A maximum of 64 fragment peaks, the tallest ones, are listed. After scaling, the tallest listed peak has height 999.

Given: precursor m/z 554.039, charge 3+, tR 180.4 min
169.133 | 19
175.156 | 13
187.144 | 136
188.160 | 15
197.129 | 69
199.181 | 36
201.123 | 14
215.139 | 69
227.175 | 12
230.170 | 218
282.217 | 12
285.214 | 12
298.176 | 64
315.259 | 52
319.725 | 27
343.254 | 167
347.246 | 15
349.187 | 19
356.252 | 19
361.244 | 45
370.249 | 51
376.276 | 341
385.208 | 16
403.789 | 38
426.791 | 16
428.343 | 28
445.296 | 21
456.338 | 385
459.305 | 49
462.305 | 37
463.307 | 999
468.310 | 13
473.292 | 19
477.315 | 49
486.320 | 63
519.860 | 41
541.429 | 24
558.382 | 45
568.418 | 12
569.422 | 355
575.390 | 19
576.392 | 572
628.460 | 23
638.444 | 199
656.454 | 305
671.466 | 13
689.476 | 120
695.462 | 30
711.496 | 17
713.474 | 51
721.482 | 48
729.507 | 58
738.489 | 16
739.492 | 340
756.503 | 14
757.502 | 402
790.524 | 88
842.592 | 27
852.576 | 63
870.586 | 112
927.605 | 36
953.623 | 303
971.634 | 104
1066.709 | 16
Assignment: [TMT6plex]-LLLSTLTLLSK[TMT6plex]
Chance of being right: 0.99
Other candidates: n/a
Mods: a TMT 6/10/11-plex tag on the N-terminus and a TMT 6/10/11-plex tag on K11; Elemental formula: C72[13C]8H144N14[15N]2O20; Calculated monoisotopic mass: 1659.0952 Da; Intensity explained: 86%; Bond coverage: 10 of 10; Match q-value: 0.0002; Measured neutral mass: 1659.095 Da; Stretches of unproven order: none
Interpreted peaks:
169.133 | 19 ?
175.156 | 13 ?
187.144 | 136 internal TL-CO
188.160 | 15 ?
197.129 | 69 internal TL-H2O
199.181 | 36 internal LL-CO
201.123 | 14 internal LS
215.139 | 69 internal TL
227.175 | 12 internal LL
230.170 | 218 tag ion
282.217 | 12 ?
285.214 | 12 ?
298.176 | 64 ?
315.259 | 52 a1+
319.725 | 27 ?
343.254 | 167 b1+
347.246 | 15 ?
349.187 | 19 ?
356.252 | 19 ?
361.244 | 45 ?
370.249 | 51 ?
376.276 | 341 y1+
385.208 | 16 ?
403.789 | 38 ?
426.791 | 16 ?
428.343 | 28 a2+
445.296 | 21 y2-H2O+
456.338 | 385 b2+
459.305 | 49 ?
462.305 | 37 ?
463.307 | 999 y2+
468.310 | 13 ?
473.292 | 19 ?
477.315 | 49 ?
486.320 | 63 ?
519.860 | 41 ?
541.429 | 24 a3+
558.382 | 45 y3-H2O+
568.418 | 12 ?
569.422 | 355 b3+
575.390 | 19 ?
576.392 | 572 y3+
628.460 | 23 a4+
638.444 | 199 b4-H2O+
656.454 | 305 b4+
671.466 | 13 y4-H2O+
689.476 | 120 y4+
695.462 | 30 ?
711.496 | 17 ?
713.474 | 51 ?
721.482 | 48 ?
729.507 | 58 a5+
738.489 | 16 ?
739.492 | 340 b5-H2O+
756.503 | 14 ?
757.502 | 402 b5+
790.524 | 88 y5+
842.592 | 27 a6+
852.576 | 63 b6-H2O+
870.586 | 112 b6+
927.605 | 36 ?
953.623 | 303 b7-H2O+
971.634 | 104 b7+
1066.709 | 16 b8-H2O+

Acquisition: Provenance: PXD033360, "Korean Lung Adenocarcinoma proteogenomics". Organism(s): Homo sapiens. Proteolysis: trypsin. The measurements used Q Exactive as the mass spectrometer and HCD for fragmentation.